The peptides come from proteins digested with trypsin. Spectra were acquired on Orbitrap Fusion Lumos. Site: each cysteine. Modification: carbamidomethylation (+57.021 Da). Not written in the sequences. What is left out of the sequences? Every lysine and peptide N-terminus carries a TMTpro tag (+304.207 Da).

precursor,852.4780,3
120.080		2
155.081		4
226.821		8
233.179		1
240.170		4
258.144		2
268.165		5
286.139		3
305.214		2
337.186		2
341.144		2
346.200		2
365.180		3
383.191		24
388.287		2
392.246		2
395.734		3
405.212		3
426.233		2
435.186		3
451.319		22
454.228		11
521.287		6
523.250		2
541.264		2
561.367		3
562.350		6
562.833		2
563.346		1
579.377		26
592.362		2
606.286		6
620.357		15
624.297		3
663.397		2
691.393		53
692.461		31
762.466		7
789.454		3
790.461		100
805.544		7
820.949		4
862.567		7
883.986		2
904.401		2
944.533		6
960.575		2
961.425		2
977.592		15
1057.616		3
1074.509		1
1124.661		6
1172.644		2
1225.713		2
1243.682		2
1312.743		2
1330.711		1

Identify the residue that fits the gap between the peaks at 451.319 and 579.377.
For a gap of 128.058, the match is glutamine (Q), with residue mass 128.059.

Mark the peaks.
451.319 y1 | 579.377 y2 | 692.461 y3 | 805.544 y4 | 862.567 y5 | 977.592 y6 | 1124.661 y7 | 562.833 y7²⁺ | 1225.713 y8 | 1312.743 y9 | 392.246 b1 | 521.287 b2 | 620.357 b3 | 691.393 b4 | 790.461 b5 | 944.533 b7 | 1057.616 b8 | 1172.644 b9 | 1243.682 b10 | 1330.711 b11 | 561.367 y2-H2O | 562.350 y2-NH3 | 960.575 y6-NH3 | 592.362 a3 | 663.397 a4 | 762.466 a5 | 155.081 internal PG | 268.165 internal AVP | 286.139 internal GID | 383.191 internal PGID | 454.228 internal PGIDA | 541.264 internal PGIDAS | 120.080 imm(F) | 305.214 cleaved tag

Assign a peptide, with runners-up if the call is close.
SEVAVPGIDASTFDGIIQK
Estimated probability: 0.99

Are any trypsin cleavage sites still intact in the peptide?
Zero missed sites.

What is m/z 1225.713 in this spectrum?
The signal at m/z 1225.713 corresponds to y8, namely the last 8 residues (TFDGIIQK), charge 1+.